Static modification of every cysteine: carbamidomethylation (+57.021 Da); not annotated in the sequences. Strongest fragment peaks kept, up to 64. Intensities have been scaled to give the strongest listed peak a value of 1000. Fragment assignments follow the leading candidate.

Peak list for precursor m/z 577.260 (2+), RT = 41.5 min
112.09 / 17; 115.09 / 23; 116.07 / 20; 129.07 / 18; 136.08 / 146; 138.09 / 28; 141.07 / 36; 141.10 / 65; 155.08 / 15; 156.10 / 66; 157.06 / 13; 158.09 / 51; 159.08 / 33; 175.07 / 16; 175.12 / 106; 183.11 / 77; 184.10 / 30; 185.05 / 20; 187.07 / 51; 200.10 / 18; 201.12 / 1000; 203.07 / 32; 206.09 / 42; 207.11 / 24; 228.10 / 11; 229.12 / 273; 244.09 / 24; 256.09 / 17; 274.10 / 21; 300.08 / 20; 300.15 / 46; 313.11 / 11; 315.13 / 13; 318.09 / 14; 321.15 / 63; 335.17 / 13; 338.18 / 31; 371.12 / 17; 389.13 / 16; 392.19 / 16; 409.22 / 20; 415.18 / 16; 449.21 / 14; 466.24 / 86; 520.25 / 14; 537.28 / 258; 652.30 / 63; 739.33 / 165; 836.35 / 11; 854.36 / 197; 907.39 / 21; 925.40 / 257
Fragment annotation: y1 at 175.12 | y2 at 338.18 | y3 at 409.22 | y4 at 466.24 | y5 at 537.28 | y6 at 652.30 | y7 at 739.33 | y8 at 854.36 | y9 at 925.40 | b2 at 229.12 | b3 at 300.15 | b4 at 415.18 | y1-NH3 at 158.09 | y2-NH3 at 321.15 | y3-NH3 at 392.19 | y4-NH3 at 449.21 | y5-NH3 at 520.25 | y8-H2O at 836.35 | y9-H2O at 907.39 | a2 at 201.12 | internal-AG at 129.07 | internal-AD-CO at 159.08 | internal-DS-CO at 175.07 | internal-DS-H2O at 185.05 | internal-AD at 187.07 | internal-AGA at 200.10 | internal-DS at 203.07 | internal-DAG at 244.09 | internal-ADS-H2O at 256.09 | internal-ADS at 274.10 | internal-DSD-H2O at 300.08 | internal-DAGA at 315.13 | internal-DSD at 318.09 | internal-ADSD at 389.13 | R-NH3 immonium at 112.09 | Y immonium at 136.08
Best hit: DLADSDAGAYR
Match confidence: very high
Other contenders: -
Modifications: none
Monoisotopic mass: 1152.5047 Da
Explained intensity: 87%
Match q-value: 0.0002
Precursor neutral mass: 1152.505 Da
Residues whose order the peaks leave open: D1-L2

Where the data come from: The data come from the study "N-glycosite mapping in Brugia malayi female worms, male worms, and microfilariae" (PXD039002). Taxon: Brugia malayi. Protease for the digest: trypsin. Instrument: Q Exactive (fragmentation by HCD).